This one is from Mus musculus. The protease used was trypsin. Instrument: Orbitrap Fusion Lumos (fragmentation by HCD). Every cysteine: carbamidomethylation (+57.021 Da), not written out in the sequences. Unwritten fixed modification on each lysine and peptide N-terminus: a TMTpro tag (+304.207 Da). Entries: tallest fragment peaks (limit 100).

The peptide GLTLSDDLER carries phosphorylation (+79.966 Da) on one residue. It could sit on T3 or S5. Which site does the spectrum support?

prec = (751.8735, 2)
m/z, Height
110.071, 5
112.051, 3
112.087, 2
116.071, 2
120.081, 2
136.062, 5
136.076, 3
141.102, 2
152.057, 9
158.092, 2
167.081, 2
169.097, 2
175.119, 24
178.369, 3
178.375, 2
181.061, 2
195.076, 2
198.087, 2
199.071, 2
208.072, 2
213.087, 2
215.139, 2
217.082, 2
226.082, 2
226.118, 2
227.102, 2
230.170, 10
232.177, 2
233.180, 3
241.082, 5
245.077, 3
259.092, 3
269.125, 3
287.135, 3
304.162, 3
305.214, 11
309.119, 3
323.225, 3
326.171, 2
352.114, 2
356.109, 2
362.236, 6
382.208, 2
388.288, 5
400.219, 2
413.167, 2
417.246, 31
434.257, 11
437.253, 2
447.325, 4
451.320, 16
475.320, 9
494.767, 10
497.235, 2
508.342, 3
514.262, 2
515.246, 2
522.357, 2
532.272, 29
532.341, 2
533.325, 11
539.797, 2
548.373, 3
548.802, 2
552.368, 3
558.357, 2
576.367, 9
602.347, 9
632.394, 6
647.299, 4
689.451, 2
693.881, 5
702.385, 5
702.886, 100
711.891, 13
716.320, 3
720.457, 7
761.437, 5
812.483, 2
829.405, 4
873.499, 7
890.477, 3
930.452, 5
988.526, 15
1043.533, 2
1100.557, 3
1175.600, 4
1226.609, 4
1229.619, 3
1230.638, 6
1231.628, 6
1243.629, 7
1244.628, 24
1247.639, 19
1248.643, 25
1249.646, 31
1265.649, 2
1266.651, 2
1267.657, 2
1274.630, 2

So it is S5: GLTLS[+79.9663]DDLER. Looking at b3 at 576.367 and b4 at 689.451, the match is with S5, not with T3.

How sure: high, 99%
Peak assignments:
  112.087 Imm-R-NH3
  158.092 y1-NH3
  175.119 y1
  215.139 int(LT)
  287.135 y2-NH3
  304.162 y2
  305.214 intact tag
  362.236 b1
  400.219 y3-NH3
  417.246 y3
  447.325 a2
  475.320 b2
  514.262 y4-H2O
  515.246 y4-NH3
  532.272 y4
  548.373 a3
  558.357 b3-H2O
  576.367 b3
  647.299 y5
  689.451 b4
  702.886 precursor-H3PO4++
  716.320 y6-H3PO4
  829.405 y7-H3PO4
  873.499 b6-H3PO4
  930.452 y8-H3PO4
  988.526 b7-H3PO4
  1043.533 y9-H3PO4